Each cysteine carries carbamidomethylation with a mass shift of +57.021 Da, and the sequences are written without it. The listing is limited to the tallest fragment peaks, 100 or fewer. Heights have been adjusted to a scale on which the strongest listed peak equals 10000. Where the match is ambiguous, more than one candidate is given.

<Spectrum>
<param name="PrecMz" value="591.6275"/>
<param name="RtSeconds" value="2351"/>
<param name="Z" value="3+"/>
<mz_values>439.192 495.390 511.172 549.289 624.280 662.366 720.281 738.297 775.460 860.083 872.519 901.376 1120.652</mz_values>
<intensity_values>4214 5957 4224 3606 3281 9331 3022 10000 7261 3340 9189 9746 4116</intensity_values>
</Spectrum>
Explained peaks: 511.172 is b6+; 549.289 is y5+; 662.366 is y6+; 720.281 is b8-H2O+; 738.297 is b8+; 775.460 is y7+; 872.519 is y8+; 901.376 is b9+
Peptide: SGGLGDLNYPLISDVTK + an aluminium ion in place of three protons (+23.958 Da) (site open)
Estimated confidence: toss-up, 40%
Observed mass: 1771.861 Da

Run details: Organism of origin: Arabidopsis thaliana. Sample conditions: strain: Col-0; time: 2.5 weeks growth; medium: soil, 16 hour photoperiod. Digestion protease: trypsin. Measured on Q Exactive.